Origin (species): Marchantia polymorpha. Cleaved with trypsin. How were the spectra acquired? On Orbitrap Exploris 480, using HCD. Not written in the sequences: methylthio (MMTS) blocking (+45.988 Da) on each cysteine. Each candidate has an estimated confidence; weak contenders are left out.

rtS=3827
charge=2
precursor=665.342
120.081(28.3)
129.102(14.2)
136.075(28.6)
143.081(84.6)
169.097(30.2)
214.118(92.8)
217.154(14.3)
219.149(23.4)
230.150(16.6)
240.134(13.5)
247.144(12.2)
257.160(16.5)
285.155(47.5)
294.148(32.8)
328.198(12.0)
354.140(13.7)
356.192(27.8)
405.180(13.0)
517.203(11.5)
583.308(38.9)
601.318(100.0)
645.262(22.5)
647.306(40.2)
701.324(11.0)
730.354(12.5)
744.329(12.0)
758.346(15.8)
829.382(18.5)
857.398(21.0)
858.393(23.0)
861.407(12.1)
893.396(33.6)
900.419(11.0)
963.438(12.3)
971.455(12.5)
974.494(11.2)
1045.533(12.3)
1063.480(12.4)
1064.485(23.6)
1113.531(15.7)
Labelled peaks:
y2 +VV: 217.154
y7: 861.407
y8 +I: 974.494
y9 +A: 1045.533
b2 +AA: 143.081
b3 +A: 214.118
b4 +A: 285.155
b5 +A: 356.192
b11: 1113.531
a4: 257.160
a5: 328.198
internal SEH: 354.140
internal SEHY: 517.203
immonium Y: 136.075
Best candidate: AAAAAISEHYQVV
Confidence: 0.99
Modifications: none; Molecular formula: C59H92N16O19; Calculated mass: 1328.6725 Da; Bonds covered: 6 of 12; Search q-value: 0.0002; From protein: 3,4-dihydroxy-2-butanone kinase (AXG93_3415s1380, A0A176WEB1); Location: 580-592; Organism: Marchantia polymorpha; Neutral mass: 1328.669 Da; Order not fixed by the main ion series: S7-Q11